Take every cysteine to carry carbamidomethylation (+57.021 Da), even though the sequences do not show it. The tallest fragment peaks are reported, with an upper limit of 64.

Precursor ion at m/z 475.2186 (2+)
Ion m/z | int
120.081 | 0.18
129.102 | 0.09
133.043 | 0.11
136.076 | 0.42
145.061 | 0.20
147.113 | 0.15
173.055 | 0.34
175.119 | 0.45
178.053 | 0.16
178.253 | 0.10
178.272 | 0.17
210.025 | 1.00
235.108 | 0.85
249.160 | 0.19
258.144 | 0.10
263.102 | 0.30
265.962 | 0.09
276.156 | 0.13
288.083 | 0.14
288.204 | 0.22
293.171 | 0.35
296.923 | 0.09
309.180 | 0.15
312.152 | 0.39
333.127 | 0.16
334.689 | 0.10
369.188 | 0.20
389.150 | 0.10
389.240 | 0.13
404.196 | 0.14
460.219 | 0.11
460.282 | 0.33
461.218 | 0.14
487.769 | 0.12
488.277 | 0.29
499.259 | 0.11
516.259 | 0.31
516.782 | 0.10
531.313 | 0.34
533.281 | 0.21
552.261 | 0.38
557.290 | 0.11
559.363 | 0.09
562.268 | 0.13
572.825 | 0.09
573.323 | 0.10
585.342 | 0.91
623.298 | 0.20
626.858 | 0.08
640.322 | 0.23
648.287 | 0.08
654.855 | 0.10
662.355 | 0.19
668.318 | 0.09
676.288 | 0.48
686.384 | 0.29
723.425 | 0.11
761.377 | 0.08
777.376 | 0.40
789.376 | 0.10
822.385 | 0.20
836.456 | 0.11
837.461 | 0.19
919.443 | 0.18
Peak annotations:
- 147.113: y1
- 276.156: y2
- 389.240: y3
- 531.313: y5
- 662.355: y6
- 777.376: y7
- 173.055: b1
- 288.083: b2
- 129.102: y1-18
- 258.144: y2-18
- 145.061: a1
Candidate peptides: {"[Carbamyl]-EDMAALEK": 0.90}
Calculated mass: 948.4222 Da
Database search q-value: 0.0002
Measured neutral mass: 948.423 Da

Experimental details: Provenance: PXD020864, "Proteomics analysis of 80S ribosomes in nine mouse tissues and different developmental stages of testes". The sample derives from Mus musculus. 80S monosomes isolated; proteins extracted in urea buffer, trypsin digested, desalted on tC18 Sep-Pak; nanoLC (Easy-nLC 1200, PepMap C18 trap and 25 cm analytical column) coupled to Orbitrap Fusion Lumos. Experimental condition: material: brain; time: adult; extract: 80S ribosome (monosome) proteins. Digested with trypsin. Run on Orbitrap Fusion Lumos, fragmented with HCD.